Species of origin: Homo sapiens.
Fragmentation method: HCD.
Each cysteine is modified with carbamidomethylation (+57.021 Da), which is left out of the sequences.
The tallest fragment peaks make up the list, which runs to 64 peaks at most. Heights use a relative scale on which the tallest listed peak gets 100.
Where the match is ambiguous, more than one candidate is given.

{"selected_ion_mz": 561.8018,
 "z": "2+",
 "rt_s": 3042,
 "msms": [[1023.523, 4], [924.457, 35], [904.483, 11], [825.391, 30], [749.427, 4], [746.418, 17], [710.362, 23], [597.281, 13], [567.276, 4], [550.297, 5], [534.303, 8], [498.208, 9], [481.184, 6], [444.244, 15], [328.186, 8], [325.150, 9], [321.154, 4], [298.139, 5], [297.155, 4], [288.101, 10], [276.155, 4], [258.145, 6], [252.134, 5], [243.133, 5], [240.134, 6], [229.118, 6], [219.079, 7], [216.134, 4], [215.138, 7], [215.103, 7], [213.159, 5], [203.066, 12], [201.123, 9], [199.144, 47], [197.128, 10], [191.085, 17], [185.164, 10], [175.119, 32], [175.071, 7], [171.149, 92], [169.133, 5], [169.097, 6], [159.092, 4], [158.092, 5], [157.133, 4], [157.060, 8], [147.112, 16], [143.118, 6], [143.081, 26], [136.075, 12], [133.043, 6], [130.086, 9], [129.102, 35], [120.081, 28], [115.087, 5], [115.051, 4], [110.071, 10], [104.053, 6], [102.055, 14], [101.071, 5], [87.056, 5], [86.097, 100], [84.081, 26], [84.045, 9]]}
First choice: VVVDLVCYR [very strong]
Modifications: only the fixed ones | Calculated mass: 1121.5903 Da | Mass error: -1.1 ppm | Share of listed intensity explained: 53% | Cleavages seen: 7 of 8 | Observed mass: 1121.589 Da | Order not fixed by the main ion series: C7-Y8
Fragment annotation:
y1: 175.12
y3: 498.21
y4: 597.28
y5: 710.36
y6: 825.39
y7: 924.46
y8: 1023.52
b2: 199.14
y1-NH3: 158.09
y2-NH3: 321.15
y3-NH3: 481.18
a2: 171.15
int LV-CO: 185.16
int DL-CO: 201.12
int LV: 213.16
int VD: 215.10
int DL: 229.12
int VDL: 328.19
imm. L/I: 86.10
imm. C(cam): 133.04
imm. Y: 136.08